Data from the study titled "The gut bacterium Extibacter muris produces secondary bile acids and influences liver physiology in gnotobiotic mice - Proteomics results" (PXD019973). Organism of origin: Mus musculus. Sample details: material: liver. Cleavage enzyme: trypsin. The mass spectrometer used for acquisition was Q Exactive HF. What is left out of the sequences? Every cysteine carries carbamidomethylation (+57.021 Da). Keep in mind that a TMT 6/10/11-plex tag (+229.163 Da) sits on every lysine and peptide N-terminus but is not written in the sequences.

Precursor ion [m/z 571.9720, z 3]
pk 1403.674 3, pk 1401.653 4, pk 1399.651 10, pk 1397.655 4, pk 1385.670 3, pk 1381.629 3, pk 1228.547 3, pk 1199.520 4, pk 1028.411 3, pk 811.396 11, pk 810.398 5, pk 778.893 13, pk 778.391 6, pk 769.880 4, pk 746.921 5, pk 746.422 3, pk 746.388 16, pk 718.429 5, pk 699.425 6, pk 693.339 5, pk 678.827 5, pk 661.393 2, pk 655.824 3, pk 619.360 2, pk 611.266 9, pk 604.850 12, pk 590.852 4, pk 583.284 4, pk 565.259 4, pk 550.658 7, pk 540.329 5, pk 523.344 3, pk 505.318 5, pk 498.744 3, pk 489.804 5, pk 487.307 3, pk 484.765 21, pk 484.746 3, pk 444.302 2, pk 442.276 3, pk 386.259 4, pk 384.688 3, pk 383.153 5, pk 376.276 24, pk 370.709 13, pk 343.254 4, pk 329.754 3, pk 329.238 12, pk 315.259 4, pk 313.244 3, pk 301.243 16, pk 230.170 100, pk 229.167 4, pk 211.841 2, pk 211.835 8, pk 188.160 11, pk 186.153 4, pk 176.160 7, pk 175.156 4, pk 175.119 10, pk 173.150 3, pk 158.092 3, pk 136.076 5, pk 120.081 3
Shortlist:
- VGGTSDVEVNEK plus a sodium ion in place of a proton (+21.982 Da), site not determined	0.90
Protein match: 60 kDa heat shock protein, mitochondrial (Hspd1, P63038) | Residues: 406-417 | Observed mass: 1712.894 Da
Peak annotations:
230.170 whole tag
376.276 y1
484.765 y6^2+
746.388 b6
301.243 a1
329.238 b1
505.318 y2
693.339 y11^2+
718.429 y4
386.259 b2
487.307 y2-H2O
655.824 y10-H2O^2+
1385.670 y11
619.360 y3